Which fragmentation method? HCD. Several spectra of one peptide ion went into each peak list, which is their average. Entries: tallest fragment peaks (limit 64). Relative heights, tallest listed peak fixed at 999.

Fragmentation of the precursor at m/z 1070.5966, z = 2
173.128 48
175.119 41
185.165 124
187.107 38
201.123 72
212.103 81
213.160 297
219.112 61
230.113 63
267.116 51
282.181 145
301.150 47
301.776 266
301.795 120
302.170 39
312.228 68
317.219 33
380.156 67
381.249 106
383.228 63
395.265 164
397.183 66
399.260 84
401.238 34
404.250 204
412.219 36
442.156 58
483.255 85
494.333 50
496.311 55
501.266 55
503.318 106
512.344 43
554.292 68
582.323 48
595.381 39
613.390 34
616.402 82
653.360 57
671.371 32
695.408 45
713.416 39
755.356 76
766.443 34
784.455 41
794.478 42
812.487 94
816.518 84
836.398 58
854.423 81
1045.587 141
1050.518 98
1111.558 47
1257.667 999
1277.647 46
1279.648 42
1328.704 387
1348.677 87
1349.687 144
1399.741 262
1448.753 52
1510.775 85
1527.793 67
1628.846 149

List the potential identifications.
VLVSLTQAAPDGGDSLLVSAVK
Confidence in the match: almost certain, 99%
Alternatives: none found

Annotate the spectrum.
y13 1257.667, y14 1328.704, b2 213.160, y15 1399.741, y4 404.250, y17 1628.846, y11 1045.587, a2 185.165, y5 503.318, b4-H2O 381.249, b8 812.487, y16-NH3 1510.775, y8 816.518, b4 399.260, y6 616.402, int TQ-H2O 212.103, int SL 201.123, b3 312.228, y16 1527.793, int TQ 230.113, int PDGGD 442.156, b5-H2O 494.333, int SL-CO 173.128, int TQA 301.150, b5 512.344, b8-H2O 794.478, int SLT 302.170, b6-H2O 595.381, int VS 187.107, int VSLT 401.238, b6 613.390, y3 317.219

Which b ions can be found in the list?
b2, b3, b4, b5, b6 and b8.

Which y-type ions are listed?
y3, y4, y5, y6, y8, y11, y13, y14, y15, y16 and y17.

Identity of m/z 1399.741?
That's y15 at m/z 1399.741, in other words the last 15 residues (AAPDGGDSLLVSAVK), charge 1+.